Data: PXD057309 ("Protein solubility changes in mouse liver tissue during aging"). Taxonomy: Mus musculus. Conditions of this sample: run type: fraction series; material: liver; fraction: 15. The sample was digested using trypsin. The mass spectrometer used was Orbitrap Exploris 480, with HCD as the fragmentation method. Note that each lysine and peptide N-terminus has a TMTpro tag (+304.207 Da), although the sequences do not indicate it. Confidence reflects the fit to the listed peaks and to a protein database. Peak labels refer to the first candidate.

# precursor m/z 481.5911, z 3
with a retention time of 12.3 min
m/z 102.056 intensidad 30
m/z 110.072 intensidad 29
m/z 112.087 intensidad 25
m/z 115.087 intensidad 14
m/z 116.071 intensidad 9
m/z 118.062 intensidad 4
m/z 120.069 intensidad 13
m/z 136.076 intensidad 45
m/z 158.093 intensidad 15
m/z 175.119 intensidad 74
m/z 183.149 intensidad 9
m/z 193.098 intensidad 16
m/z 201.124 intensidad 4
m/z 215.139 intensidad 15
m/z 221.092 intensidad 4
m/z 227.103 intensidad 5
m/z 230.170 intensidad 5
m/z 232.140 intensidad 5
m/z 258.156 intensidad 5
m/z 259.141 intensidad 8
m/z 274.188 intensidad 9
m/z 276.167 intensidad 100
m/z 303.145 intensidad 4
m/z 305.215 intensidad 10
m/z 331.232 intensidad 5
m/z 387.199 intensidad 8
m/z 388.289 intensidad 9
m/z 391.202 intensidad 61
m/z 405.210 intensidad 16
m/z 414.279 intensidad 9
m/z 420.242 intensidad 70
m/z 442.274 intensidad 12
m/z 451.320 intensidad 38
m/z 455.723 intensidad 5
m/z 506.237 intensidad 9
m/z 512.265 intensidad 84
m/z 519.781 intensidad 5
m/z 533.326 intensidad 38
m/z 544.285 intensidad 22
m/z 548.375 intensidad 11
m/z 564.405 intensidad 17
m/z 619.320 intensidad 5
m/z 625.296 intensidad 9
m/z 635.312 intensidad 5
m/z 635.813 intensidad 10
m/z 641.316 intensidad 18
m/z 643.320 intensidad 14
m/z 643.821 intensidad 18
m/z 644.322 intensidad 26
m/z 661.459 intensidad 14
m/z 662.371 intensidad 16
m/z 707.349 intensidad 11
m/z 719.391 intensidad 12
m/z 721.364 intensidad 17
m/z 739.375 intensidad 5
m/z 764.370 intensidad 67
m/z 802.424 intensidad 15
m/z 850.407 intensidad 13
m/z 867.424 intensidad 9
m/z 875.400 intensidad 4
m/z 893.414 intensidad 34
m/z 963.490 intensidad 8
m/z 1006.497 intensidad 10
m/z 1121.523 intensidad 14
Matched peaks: [(175.119, "y1+ +R"), (276.167, "y2+ +T"), (405.210, "y3+ +E"), (391.202, "y6++ +GYR"), (455.723, "y7++ +E"), (512.265, "y8++ +L"), (420.242, "b1+ +D"), (533.326, "b2+ +L"), (662.371, "b3+ +E"), (719.391, "b4+ +G"), (519.781, "b6++ +YR"), (158.093, "y1-NH3+"), (258.156, "y2-H2O+"), (259.141, "y2-NH3+"), (387.199, "y3-H2O+"), (544.285, "y4-NH3+"), (707.349, "y5-NH3+"), (764.370, "y6-NH3+"), (893.414, "y7-NH3+"), (1006.497, "y8-NH3+"), (193.098, "int GY-CO"), (221.092, "int GY"), (506.237, "int EGYR"), (102.056, "imm. E"), (112.087, "imm. R-NH3"), (136.076, "imm. Y"), (305.215, "tag ion")]
Candidate sequences:
#1 DLEGYRETR: 0.99
Modified residues: only the fixed ones; Molecular formula: C55[13C]7H100N16[15N]2O21; Precursor error: +2.0 ppm; Intensity explained: 65%; Cleavages seen: 7 of 8; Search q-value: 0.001; Measured neutral mass: 1441.751 Da